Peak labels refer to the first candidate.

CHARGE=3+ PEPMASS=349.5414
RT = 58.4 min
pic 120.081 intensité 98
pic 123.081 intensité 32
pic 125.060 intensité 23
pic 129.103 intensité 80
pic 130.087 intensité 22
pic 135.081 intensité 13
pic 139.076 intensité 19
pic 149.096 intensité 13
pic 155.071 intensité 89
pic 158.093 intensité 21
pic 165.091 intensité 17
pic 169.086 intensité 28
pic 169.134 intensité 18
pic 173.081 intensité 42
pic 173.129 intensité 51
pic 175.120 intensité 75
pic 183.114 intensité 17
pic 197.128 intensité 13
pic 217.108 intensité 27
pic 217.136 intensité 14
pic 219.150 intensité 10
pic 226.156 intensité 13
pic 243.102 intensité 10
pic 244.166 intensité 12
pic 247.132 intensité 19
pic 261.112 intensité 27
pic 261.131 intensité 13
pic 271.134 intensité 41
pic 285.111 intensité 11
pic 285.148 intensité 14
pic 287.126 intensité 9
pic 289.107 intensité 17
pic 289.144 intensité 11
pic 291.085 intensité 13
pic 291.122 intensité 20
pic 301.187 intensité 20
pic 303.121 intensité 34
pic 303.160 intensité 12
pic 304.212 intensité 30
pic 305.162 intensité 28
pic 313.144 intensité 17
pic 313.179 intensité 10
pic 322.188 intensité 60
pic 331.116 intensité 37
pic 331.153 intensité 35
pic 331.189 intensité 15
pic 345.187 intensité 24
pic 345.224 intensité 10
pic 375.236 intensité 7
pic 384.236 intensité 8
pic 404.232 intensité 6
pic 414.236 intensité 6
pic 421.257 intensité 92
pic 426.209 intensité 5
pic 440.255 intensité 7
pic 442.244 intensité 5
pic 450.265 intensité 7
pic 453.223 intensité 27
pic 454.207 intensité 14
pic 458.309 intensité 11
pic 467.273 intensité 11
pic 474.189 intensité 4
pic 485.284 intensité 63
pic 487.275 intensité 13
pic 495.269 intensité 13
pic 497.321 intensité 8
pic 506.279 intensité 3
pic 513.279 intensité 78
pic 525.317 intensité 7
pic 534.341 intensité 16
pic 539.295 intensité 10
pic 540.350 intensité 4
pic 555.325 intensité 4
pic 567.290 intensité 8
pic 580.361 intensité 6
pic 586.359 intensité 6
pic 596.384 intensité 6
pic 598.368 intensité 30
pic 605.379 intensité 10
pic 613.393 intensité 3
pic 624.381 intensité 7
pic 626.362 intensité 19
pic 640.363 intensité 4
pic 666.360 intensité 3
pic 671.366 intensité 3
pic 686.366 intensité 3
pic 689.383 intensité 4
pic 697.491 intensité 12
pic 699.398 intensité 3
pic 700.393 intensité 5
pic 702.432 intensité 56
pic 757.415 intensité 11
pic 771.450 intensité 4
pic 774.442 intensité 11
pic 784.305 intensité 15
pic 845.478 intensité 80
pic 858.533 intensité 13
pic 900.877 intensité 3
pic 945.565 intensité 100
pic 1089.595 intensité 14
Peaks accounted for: y1 +R = 175.120, y2 +F = 322.188, y3 +V = 421.257, y4 +I = 534.341, y5 +A = 605.379, y6 +P = 702.432, y7 +R = 858.533, y8 +S = 945.565, b3 +TSR = 345.187, b4 +P = 442.244, b5 +A = 513.279, b6 +I = 626.362, y1-17 = 158.093, y2-17 = 305.162, y3-17 = 404.232, b5-18 = 495.269, a5 = 485.284, a6 = 598.368, F immonium = 120.081
Ranked matches:
- TSRPAIVFR (confidence 99%)
Modified residues: none
Chemical formula: C47H79N15O12
Theoretical neutral mass: 1045.6033 Da
Bond coverage: 8 of 8
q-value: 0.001
Species: Homo sapiens
Stretches of unproven order: none

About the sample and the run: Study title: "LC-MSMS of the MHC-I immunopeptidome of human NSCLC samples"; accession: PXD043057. Taxonomy: Homo sapiens. Recorded for this sample: material: lung tumor tissue; clinical group: non-small cell lung carcinoma; extract: MHC class I immunoprecipitation (W6/32), eluted peptides. Enzyme: none (no digestion step). Measured on orbitrap.